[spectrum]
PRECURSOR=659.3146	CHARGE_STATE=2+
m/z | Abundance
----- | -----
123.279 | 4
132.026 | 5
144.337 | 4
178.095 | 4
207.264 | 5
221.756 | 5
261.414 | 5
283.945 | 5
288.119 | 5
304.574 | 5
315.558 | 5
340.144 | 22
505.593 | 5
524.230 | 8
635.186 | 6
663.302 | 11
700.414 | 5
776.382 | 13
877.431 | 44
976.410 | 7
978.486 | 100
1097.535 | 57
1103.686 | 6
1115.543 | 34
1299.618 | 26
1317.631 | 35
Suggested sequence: MAHTTLNAESSR (0.90)
Modified residues: none
Calculated monoisotopic mass: 1316.6143 Da
Error: +0.3 ppm
Bonds covered: 5 of 11
Precursor neutral mass: 1316.615 Da
Ions assigned:
m/z 288.12: int(AES)
m/z 340.14: b3+
m/z 524.23: b5-H2O+
m/z 663.30: y6+
m/z 776.38: y7+
m/z 877.43: y8+
m/z 978.49: y9+
m/z 1097.54: y10-H2O+
m/z 1115.54: y10+

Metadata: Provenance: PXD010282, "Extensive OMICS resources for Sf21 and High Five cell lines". Species in the dataset: Spodoptera frugiperda and Trichoplusia ni. Recorded for this sample: strain: High Five; material: cells; extract: tryptic peptides, high pH reversed-phase prefractionated; method: MaxQuant Andromeda peak list, HCD FTMS. The digesting enzyme was trypsin. Note that fragments of known charge are reported as if singly charged.